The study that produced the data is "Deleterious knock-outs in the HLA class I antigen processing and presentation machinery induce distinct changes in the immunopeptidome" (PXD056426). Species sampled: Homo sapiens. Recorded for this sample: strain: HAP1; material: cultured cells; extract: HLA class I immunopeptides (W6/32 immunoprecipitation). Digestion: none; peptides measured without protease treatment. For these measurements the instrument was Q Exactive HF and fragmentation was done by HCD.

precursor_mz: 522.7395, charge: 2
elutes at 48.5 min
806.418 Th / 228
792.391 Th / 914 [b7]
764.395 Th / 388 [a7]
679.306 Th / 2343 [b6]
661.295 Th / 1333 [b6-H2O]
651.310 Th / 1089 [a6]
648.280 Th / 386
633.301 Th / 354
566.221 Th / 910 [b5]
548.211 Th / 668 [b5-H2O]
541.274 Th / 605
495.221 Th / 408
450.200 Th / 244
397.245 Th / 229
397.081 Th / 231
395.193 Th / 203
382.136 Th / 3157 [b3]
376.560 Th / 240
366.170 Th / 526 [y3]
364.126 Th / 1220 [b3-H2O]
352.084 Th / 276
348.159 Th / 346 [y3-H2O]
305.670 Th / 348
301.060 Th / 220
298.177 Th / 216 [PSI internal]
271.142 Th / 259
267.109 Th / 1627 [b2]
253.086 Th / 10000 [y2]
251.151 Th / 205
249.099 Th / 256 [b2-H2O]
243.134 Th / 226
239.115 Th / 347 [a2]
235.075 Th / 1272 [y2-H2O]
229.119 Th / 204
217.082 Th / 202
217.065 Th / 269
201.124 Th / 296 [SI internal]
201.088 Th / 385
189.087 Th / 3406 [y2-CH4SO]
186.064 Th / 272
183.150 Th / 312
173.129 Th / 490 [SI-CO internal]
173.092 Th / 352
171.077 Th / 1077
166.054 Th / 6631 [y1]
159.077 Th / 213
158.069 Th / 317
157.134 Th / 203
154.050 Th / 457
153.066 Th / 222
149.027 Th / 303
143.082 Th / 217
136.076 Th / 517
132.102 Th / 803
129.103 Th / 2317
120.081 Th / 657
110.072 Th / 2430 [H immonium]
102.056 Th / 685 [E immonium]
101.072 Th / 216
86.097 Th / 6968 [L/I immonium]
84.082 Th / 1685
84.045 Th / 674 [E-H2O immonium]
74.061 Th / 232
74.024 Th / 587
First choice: HEDPSIISM[Oxidation] [99%]
Calculated mass: 1043.4594 Da
Bonds covered: 6 of 8
Protein match: Nucleolar protein 8 (NOL8, Q76FK4)
Residues: 605-613
Taxon: Homo sapiens
Residues whose order the peaks leave open: H1-E2, P4-S5